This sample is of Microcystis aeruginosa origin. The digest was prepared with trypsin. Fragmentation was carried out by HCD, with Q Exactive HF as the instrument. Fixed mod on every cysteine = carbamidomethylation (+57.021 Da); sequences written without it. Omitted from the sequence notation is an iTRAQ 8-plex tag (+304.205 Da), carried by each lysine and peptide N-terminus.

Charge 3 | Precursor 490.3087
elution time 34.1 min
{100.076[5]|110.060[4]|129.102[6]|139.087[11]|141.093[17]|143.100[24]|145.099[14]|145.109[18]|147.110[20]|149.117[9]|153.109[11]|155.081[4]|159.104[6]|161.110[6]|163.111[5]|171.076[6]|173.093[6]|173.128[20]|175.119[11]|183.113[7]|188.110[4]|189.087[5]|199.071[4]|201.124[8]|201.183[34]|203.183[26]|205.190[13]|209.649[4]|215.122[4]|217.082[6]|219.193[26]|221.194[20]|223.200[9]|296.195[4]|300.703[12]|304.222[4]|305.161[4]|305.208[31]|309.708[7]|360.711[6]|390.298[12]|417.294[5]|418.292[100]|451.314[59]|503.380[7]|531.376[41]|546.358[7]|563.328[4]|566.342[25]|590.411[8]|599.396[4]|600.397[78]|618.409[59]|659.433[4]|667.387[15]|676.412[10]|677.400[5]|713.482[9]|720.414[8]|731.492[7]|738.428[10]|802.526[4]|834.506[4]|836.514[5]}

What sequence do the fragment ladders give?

Given a precursor m/z of 490.3087 and a charge of 3+, the neutral mass equals 1467.904 Da.

y ladder, starting at 19.018 for water plus a proton, read from the C-terminus:
y1 451.314: +432.296 = K(+304.21)
y2 566.342: +115.028 = D
y3 667.387: +101.045 = T
y4 738.428: +71.041 = A
Delta mass, final y ion to intact peptide (MH+): 730.48 = a gap (residues unknown)

b ladder, read from the N-terminal end, beginning with a proton (1.007):
b1 418.292: +417.285 = L/I with the terminal +304.21
b2 531.376: +113.084 = L/I
b3 618.409: +87.033 = S
b4 731.492: +113.083 = L/I
b5 802.526: +71.034 = A
Between the last b ion and the whole peptide (MH+ - H2O): 648.37 = a gap (residues unknown)

Peptide: LLSIATDK | calculated mass: 1467.912 Da. The ladders do not distinguish L from I.

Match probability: 99%
Peak assignments: y(1)+ at 451.314 | y(2)+ at 566.342 | y(3)+ at 667.387 | y(4)+ at 738.428 | b(1)+ at 418.292 | b(2)+ at 531.376 | b(3)+ at 618.409 | b(4)+ at 731.492 | b(5)+ at 802.526 | y(4)-H2O+ at 720.414 | y(4)-H2O++ at 360.711 | b(3)-H2O+ at 600.397 | b(4)-H2O+ at 713.482 | a(1)+ at 390.298 | a(2)+ at 503.380 | a(3)+ at 590.411 | internal AT-H2O at 155.081 | internal AT at 173.093 | internal LS-CO at 173.128 | internal LS-H2O at 183.113 | internal TD-CO at 189.087 | internal TD-H2O at 199.071 | internal LS at 201.124 | internal TD at 217.082 | cleaved tag at 305.208